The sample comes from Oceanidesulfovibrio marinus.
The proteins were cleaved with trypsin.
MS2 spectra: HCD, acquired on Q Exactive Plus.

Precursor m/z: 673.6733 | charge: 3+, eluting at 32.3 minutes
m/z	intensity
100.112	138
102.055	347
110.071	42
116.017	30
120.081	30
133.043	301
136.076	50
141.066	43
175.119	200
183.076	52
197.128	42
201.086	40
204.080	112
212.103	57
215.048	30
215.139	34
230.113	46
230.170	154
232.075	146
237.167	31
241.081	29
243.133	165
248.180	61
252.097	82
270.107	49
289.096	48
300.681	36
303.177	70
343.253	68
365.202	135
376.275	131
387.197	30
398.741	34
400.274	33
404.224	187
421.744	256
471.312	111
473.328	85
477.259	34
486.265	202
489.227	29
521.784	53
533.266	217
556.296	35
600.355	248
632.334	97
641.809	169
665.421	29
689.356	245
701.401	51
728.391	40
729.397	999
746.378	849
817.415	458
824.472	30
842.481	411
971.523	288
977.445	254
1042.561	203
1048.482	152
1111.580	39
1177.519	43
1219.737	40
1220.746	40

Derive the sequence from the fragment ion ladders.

In neutral form, the 3+ precursor at m/z 673.6733 has a mass of 2017.998 Da.

y ladder, read from the C-terminal end, beginning with water plus a proton (19.018):
y1 175.119: +156.101 = R
y2 303.177: +128.058 = Q
y3 404.224: +101.047 = T
y4 533.266: +129.042 = E
y5 632.334: +99.068 = V
y6 689.356: +57.022 = G
y7 746.378: +57.022 = G
y8 817.415: +71.037 = A
y9 977.445: +160.030 = C(+57.02)
y10 1048.482: +71.037 = A
y11 1177.519: +129.037 = E
Last y ion to MH+: 841.49 = a gap that this step does not resolve

b ions in order from the N-terminus, measured from a proton (1.007):
b1 343.253: +342.246 = L/I with the terminal +229.16
b2 400.274: +57.021 = G
b3 471.312: +71.038 = A
b4 600.355: +129.043 = E
b5 729.397: +129.042 = E
b6 842.481: +113.084 = L/I
b7 971.523: +129.042 = E
b8 1042.561: +71.038 = A

The matching peptide is [TMT6plex]-IGAEELEAC[Carbamidomethyl]AGGVETQR; 2017.994 Da is its calculated mass. Note that the steps do not separate L from I.

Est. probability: 0.99
Explained peaks:
ion	m/z
E immonium	102.055
C(cam) immonium	133.043
y1	175.119
int AE-H2O	183.076
int AE	201.086
int AC[Carbamidomethyl]-CO	204.080
int TQ-H2O	212.103
int EL-CO	215.139
int TQ	230.113
cleaved tag	230.170
int AC[Carbamidomethyl]	232.075
int EL	243.133
int C[Carbamidomethyl]AG	289.096
y2	303.177
b1	343.253
y3-NH3	387.197
b2	400.274
y3	404.224
b3	471.312
y9^2+	489.227
y4	533.266
b4	600.355
y5	632.334
y6	689.356
a5	701.401
b5	729.397
y7	746.378
y8	817.415
b6-H2O	824.472
b6	842.481
b7	971.523
y9	977.445
b8	1042.561
y10	1048.482
y11	1177.519